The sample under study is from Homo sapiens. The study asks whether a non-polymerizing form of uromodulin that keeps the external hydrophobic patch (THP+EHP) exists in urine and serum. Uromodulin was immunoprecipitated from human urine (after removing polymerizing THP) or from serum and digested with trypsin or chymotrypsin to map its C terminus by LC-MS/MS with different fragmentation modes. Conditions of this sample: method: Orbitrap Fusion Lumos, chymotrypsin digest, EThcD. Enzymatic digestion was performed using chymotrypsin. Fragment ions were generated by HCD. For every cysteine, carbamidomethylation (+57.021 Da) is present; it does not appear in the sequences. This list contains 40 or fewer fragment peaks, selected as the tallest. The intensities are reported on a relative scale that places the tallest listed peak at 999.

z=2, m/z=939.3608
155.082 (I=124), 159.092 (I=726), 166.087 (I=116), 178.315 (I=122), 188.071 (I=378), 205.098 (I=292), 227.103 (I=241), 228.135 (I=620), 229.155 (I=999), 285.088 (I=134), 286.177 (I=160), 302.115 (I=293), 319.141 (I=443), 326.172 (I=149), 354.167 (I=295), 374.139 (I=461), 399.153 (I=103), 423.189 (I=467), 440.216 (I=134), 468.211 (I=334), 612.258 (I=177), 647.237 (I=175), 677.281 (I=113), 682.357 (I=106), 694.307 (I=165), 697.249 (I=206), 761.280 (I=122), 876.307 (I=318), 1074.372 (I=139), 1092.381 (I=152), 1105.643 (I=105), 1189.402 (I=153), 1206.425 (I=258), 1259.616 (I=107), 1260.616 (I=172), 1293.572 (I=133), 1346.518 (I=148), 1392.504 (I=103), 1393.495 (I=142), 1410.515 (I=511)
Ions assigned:
y1: 205.098
y2: 319.141
y12: 1410.515
b3: 354.167
b4: 468.211
b6: 694.307
y2-NH3: 302.115
y12-CH4SO: 1346.518
y12-H2O: 1392.504
y12-NH3: 1393.495
b6-NH3: 677.281
a3: 326.172
a4: 440.216
int. PEM(+15.99): 374.139
int. PEM(+15.99)GTD: 647.237
imm. W: 159.092
Suggested sequence: (-17.03)-QELNPEM(+15.99)GTDNDSENW
Conf.: fairly confident
Monoisotopic mass: 1876.7058 Da
Explained intensity: 44%
Backbone bonds with an ion: 5 of 15
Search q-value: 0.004
Organism: Homo sapiens
Neutral mass: 1876.707 Da